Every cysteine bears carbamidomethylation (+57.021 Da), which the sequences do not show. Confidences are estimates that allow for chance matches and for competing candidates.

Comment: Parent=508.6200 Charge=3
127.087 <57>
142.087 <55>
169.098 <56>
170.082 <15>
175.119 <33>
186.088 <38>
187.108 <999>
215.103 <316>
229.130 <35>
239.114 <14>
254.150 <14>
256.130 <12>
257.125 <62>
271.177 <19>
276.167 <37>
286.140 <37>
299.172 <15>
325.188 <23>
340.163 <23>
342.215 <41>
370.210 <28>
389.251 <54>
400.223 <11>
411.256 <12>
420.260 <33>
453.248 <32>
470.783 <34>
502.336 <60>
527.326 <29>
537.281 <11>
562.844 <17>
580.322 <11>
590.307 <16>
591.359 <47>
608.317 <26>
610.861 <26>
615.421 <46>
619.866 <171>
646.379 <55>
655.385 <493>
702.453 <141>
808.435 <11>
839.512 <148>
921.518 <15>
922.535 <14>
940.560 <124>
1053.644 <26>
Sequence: DVAGGALTHSLLLTR
Conf.: good, 90%
Mods: none
Chemical formula: C66H114N20O21
Intensity explained: 85%
Bonds covered: 13 of 14
From protein: ATPase PAAT (PAAT, Q9H8K7)
Location: 21-35
Observed mass: 1522.838 Da
Peak labels: y1+ (175.119), int(AGG) (186.088), a2+ (187.108), b2+ (215.103), int(TH) (239.114), int(AGGA) (257.125), y2+ (276.167), b3+ (286.140), int(GGAL) (299.172), y3+ (389.251), y7-H2O++ (411.256), y7++ (420.260), y8++ (470.783), y4+ (502.336), y9++ (527.326), y10++ (562.844), y11++ (591.359), y12-H2O++ (610.861), y5+ (615.421), y12++ (619.866), y13-H2O++ (646.379), y13++ (655.385), y6+ (702.453), y7+ (839.512), y8+ (940.560), y9+ (1053.644)

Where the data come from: Species: Homo sapiens. Ion dissociation was performed by HCD.